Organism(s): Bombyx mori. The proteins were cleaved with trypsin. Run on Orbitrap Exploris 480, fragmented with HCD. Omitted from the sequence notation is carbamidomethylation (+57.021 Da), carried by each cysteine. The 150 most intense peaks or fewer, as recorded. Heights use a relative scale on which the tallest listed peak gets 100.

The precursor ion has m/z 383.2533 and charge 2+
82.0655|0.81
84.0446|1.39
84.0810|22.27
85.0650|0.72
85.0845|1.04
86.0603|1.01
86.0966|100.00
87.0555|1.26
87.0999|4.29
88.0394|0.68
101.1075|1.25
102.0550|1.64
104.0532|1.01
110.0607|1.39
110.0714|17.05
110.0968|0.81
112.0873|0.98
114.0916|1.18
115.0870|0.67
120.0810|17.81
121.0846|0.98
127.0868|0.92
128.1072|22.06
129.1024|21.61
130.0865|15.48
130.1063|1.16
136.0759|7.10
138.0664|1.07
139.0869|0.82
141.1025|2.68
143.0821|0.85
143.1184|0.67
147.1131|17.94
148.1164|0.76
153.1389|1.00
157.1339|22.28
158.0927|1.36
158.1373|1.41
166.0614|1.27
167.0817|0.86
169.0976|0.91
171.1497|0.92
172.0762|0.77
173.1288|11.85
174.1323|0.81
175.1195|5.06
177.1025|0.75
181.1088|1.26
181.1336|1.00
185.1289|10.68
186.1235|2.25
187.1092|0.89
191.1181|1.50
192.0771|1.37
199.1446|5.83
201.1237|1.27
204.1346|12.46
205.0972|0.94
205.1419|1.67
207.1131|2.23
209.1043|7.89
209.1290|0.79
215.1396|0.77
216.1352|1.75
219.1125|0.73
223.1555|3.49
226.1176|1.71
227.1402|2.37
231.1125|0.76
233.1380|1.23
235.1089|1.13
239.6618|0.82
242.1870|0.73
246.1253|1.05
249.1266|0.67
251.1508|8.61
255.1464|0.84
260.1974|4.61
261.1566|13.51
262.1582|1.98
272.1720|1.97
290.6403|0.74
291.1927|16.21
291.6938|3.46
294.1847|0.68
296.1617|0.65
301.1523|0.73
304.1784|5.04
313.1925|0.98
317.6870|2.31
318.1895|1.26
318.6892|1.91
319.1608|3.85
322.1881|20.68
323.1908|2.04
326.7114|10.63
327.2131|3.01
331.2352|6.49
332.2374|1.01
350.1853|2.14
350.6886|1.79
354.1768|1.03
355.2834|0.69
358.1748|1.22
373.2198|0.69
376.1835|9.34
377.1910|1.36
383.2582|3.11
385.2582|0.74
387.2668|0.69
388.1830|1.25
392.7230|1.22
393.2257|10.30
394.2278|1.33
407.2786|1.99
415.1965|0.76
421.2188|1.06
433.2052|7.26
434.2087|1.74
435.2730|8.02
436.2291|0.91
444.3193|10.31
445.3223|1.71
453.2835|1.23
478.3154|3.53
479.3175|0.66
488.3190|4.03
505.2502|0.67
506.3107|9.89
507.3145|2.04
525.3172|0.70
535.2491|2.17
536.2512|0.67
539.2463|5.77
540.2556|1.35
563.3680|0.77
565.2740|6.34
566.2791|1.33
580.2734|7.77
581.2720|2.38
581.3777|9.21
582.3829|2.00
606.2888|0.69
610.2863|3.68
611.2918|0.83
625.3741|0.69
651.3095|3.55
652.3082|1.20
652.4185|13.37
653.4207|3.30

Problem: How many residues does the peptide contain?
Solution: It contains 7 residues.

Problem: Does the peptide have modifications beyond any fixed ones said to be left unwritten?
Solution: The answer is no.

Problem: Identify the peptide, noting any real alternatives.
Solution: IAHLALK, almost certain

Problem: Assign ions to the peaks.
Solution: 147.11 = y1, 260.20 = y2, 331.24 = y3, 444.32 = y4, 581.38 = y5, 291.19 = y5^2, 652.42 = y6, 326.71 = y6^2, 185.13 = b2, 322.19 = b3, 435.27 = b4, 506.31 = b5, 129.10 = y1-H2O, 130.09 = y1-NH3, 242.19 = y2-H2O, 304.18 = b3-H2O, 157.13 = a2, 407.28 = a4, 478.32 = a5, 181.11 = internal-AH-CO, 209.10 = internal-AH, 223.16 = internal-HL-CO, 251.15 = internal-HL, 393.23 = internal-AHLA, 84.08 = Imm-K-NH3, 86.10 = Imm-L/I, 101.11 = Imm-K, 110.07 = Imm-H, 85.08 = Imm-K-NH3 iso1, 87.10 = Imm-L/I iso1, 130.11 = y1-H2O iso1, 148.12 = y1 iso1, 158.14 = a2 iso1, 291.69 = y5^2 iso1, 323.19 = b3 iso1, 327.21 = y6^2 iso1, 332.24 = y3 iso1, 394.23 = internal-AHLA iso1, 445.32 = y4 iso1, 479.32 = a5 iso1, 507.31 = b5 iso1, 582.38 = y5 iso1, 653.42 = y6 iso1

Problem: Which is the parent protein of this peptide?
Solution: 26S proteasome non-ATPase regulatory subunit 4 (778515, Q2F5X3), residues 91 to 97.

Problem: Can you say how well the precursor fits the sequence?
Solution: The computed m/z is 383.2527; the error is therefore +1.5 ppm.

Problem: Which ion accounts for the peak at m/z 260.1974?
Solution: m/z 260.1974 is y2: the last 2 residues (LK), charge 1+.

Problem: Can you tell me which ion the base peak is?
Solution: Identity of m/z 86.0966: Imm-L/I - the immonium ion of leucine or isoleucine.